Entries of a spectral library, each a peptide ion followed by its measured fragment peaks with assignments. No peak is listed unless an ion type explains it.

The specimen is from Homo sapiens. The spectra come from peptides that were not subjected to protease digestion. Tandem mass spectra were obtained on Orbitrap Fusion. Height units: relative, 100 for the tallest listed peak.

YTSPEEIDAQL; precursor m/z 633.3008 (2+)
102.0549,6 (Imm-E)
132.1021,35 (y1+)
136.0760,26 (Imm-Y)
237.1241,20 (a2+)
242.1502,44 (y2-H2O+)
243.1341,59 (y2-NH3+)
247.1080,25 (b2-H2O+)
260.1611,12 (y2+)
265.1188,10 (b2+)
296.1245,14 (int. SPE-H2O)
314.1353,25 (int. SPE)
314.1721,10 (y3-NH3+)
315.1294,9 (int. DAQ)
334.1404,23 (b3-H2O+)
356.1457,100 (int. PEE)
372.1779,4 (int. EEI)
415.1828,8 (int. TSPE)
428.2145,8 (y4-H2O+)
429.1981,8 (y4-NH3+)
443.1777,40 (int. SPEE)
469.2301,33 (int. PEEI)
578.2479,13 (b5+)
584.2572,71 (int. PEEID)
655.2936,11 (int. PEEIDA)
689.2805,24 (b6-H2O+)
707.2905,49 (b6+)
802.3645,16 (b7-H2O+)
820.3718,14 (b7+)
917.3908,13 (b8-H2O+)
935.4004,33 (b8+)
Probability correct: 99%

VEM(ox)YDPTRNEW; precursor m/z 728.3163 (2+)
102.0545,1 (Imm-E)
201.1235,11 (a2+)
205.0974,4 (y1+)
229.1183,10 (b2+)
259.0753,5 (int. EM(ox)-H2O)
277.0853,3 (int. EM(ox))
283.1110,6 (int. M(ox)Y-CO)
311.1061,5 (int. M(ox)Y)
312.1564,2 (b3-CH4SO+)
316.1299,2 (y2-H2O+)
355.2074,2 (int. PTR)
358.1429,2 (b3-H2O+)
376.1535,8 (b3+)
401.6959,2 (y6++)
426.1342,7 (int. M(ox)YD)
598.2928,10 (int. PTRNE)
604.2814,3 (y4+)
705.3314,4 (y5+)
784.3707,4 (y6-H2O+)
785.3542,4 (y6-NH3+)
802.3859,100 (y6+)
917.4127,18 (y7+)
1080.4749,20 (y8+)
1122.4873,3 (b9+)
1163.5132,12 (y9-CH4SO+)
1227.5076,7 (y9+)
Probability correct: 99%